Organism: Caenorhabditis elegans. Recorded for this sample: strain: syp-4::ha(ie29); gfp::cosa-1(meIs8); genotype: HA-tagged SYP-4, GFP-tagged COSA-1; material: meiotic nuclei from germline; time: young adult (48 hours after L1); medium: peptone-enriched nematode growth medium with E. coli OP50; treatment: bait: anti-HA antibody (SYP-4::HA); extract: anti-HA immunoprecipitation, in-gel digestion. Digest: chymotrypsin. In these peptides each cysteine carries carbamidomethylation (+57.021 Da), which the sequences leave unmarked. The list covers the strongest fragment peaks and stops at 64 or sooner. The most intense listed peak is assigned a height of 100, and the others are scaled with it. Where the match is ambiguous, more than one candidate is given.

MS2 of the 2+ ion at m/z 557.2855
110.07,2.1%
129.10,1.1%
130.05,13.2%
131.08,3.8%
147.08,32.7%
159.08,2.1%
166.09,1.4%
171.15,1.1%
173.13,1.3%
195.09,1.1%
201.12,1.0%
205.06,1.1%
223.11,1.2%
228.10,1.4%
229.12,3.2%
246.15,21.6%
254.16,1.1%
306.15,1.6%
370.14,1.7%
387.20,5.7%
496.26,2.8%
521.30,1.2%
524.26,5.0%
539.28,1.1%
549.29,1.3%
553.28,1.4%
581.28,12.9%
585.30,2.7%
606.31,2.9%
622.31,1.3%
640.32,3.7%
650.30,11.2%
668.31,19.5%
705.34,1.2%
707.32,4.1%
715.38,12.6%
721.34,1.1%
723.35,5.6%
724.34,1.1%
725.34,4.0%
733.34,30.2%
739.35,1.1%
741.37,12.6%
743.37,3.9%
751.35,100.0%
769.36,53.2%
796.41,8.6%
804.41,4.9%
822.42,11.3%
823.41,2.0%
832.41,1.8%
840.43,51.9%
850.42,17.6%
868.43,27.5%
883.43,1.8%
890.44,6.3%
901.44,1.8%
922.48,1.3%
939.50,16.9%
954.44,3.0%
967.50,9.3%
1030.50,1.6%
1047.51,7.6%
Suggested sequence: RTEHGSTVVQ
Estimated confidence: very high, 99%
Next best: none
Modified residues: none | Mass error: -0.9 ppm | Explained intensity: 75% | Cleavages seen: 7 of 9 | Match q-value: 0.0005 | Source protein: Probable citrate synthase, mitochondrial (cts-1, P34575) | Organism: Caenorhabditis elegans | Neutral mass: 1112.556 Da | Cleavage: one end was not made by the enzyme
Ion assignments:
* 110.07 = Imm-H
* 130.05 = y1-NH3+
* 147.08 = y1+
* 173.13 = int TV-CO
* 195.09 = int HG
* 201.12 = int TV
* 229.12 = y2-NH3+
* 246.15 = y2+
* 387.20 = b3+
* 496.26 = a4+
* 524.26 = b4+
* 553.28 = a5+
* 581.28 = b5+
* 640.32 = a6+
* 650.30 = b6-H2O+
* 668.31 = b6+
* 741.37 = a7+
* 751.35 = b7-H2O+
* 769.36 = b7+
* 840.43 = a8+
* 850.42 = b8-H2O+
* 868.43 = b8+
* 939.50 = a9+
* 967.50 = b9+